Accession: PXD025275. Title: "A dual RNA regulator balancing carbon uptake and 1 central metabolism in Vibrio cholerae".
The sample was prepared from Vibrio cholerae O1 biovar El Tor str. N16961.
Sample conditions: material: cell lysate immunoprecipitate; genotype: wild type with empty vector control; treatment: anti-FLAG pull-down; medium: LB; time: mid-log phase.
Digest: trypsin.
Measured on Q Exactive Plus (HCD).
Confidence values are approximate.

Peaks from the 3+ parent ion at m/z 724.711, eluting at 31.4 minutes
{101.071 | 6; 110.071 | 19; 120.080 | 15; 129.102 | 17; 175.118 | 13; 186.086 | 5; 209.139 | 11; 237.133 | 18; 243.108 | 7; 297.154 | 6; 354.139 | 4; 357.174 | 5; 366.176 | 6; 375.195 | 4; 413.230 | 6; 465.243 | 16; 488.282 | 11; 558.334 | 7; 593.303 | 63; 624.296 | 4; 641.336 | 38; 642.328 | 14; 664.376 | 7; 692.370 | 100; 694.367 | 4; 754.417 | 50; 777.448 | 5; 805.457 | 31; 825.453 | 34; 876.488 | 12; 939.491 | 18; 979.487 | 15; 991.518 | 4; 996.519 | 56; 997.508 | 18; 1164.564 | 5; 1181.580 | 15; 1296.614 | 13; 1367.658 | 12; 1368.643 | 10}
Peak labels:
mz,ion
175.118,y1
375.195,y3
488.282,y4
641.336,y5
754.417,y6
825.453,y7
413.230,y7++
939.491,y8
996.519,y9
1181.580,y11
1296.614,y12
1367.658,y13
237.133,b2
366.176,b3
465.243,b4
593.303,b5
297.154,b5++
692.370,b6
805.457,b7
876.488,b8
991.518,b9
979.487,y9-NH3
1164.564,y11-NH3
209.139,a2
664.376,a6
186.086,GQ internal
243.108,GQG internal
357.174,EVQ internal
101.071,imm(Q)
110.071,imm(H)
Ranked matches:
1) HVEVQVIADGQGNAIH(+15.99)LAER - good
Chemical formula: C92H150N30O31; Monoisotopic mass: 2171.1083 Da; Matched intensity: 86%; Backbone bonds with an ion: 16 of 19; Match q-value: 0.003; Protein's organism: Vibrio cholerae; Neutral mass: 2171.111 Da